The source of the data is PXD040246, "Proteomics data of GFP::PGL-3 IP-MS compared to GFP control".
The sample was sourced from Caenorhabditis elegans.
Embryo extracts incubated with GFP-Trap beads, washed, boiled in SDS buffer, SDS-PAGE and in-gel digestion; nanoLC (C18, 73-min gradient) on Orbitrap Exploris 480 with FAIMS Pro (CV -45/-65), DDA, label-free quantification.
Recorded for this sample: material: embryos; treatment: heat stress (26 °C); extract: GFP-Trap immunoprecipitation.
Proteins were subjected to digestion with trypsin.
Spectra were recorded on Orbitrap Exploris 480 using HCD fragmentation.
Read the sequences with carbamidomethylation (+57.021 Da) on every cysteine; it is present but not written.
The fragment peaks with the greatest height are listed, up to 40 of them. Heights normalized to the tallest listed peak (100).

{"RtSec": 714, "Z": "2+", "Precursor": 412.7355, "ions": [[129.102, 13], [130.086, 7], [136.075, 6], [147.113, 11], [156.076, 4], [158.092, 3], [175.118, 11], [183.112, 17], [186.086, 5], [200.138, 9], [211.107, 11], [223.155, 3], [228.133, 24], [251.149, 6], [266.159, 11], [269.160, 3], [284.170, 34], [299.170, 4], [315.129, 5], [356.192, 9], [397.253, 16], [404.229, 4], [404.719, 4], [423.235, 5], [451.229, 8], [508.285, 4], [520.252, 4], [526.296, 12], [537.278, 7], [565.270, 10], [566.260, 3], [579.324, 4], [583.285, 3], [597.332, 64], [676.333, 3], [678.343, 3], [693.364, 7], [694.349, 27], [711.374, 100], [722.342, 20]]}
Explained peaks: 147.113 -> y1 +K, 284.170 -> y2 +H, 397.253 -> y3 +L, 526.296 -> y4 +E, 597.332 -> y5 +A, 711.374 -> y6 +N, 356.192 -> y6 2+, 228.133 -> b2 +IN, 299.170 -> b3 +A, 129.102 -> y1-H2O, 130.086 -> y1-NH3, 266.159 -> y2-H2O, 508.285 -> y4-H2O, 579.324 -> y5-H2O, 693.364 -> y6-H2O, 694.349 -> y6-NH3, 211.107 -> b2-NH3, 200.138 -> a2, 158.092 -> internal NA-CO, 186.086 -> internal NA, 223.155 -> internal LH-CO, 251.149 -> internal LH, 315.129 -> internal NAE, 451.229 -> internal AELH
Rank 1: INAELHK
Estimated confidence: 99%
Not ruled out: n/a
Chemical formula: C36H61N11O11
Matched intensity: 79%
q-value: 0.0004
Organism: Caenorhabditis elegans
Observed mass: 823.456 Da